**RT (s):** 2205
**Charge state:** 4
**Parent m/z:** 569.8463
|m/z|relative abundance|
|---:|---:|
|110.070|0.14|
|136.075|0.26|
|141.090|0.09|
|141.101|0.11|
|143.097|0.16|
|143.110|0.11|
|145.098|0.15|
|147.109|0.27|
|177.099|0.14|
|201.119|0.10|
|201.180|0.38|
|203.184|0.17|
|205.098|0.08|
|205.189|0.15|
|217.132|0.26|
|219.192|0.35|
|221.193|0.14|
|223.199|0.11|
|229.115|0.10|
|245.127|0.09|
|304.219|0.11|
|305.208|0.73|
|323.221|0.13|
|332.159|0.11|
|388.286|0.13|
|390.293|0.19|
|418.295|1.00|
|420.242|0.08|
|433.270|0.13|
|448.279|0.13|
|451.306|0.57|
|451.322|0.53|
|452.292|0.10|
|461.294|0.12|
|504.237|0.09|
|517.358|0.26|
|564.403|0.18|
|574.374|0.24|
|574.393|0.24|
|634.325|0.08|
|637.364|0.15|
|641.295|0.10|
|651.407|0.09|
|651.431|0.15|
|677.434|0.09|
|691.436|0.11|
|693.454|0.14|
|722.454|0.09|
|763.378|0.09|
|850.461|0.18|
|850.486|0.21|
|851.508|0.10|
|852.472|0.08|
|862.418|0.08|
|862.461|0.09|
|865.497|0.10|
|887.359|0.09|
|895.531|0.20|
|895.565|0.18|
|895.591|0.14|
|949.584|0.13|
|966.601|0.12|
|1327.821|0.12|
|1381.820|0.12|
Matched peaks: 418.295: b1; 305.208: intact tag; 451.322: y1; 517.358: b2; 574.393: b3; 850.486: b5; 390.293: a1; 895.565: y5; 564.403: y2; 651.431: y3; 448.279: y5^2+; 949.584: b6; 1327.821: y6; 1381.820: b7; 332.159: internal-PFS; 691.436: b7^2+; 677.434: internal-K(+304.21)PF
Suggested sequence: (+304.21)-IVGFEVK(+304.21)PFSIK(+304.21) (prob. 0.99)
Modifications: an iTRAQ 8-plex tag on the N-terminus, an iTRAQ 8-plex tag on K7 and an iTRAQ 8-plex tag on K12; Bonds covered: 9 of 11; Protein: Transmembrane 9 superfamily member (Ahy_B10g104621, A0A444X5Y2); Location: 195-206; Measured neutral mass: 2275.356 Da; Stretches of unproven order: F4-E5, P8-F9

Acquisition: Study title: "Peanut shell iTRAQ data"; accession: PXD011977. The sample comes from Arachis hypogaea. Sample details: run type: fraction series; material: shell; extract: high-pH reversed-phase peptide fraction; itraq channels: mixed treatment conditions. Digestion of the proteins employed trypsin. Note that the instrument was TripleTOF 5600.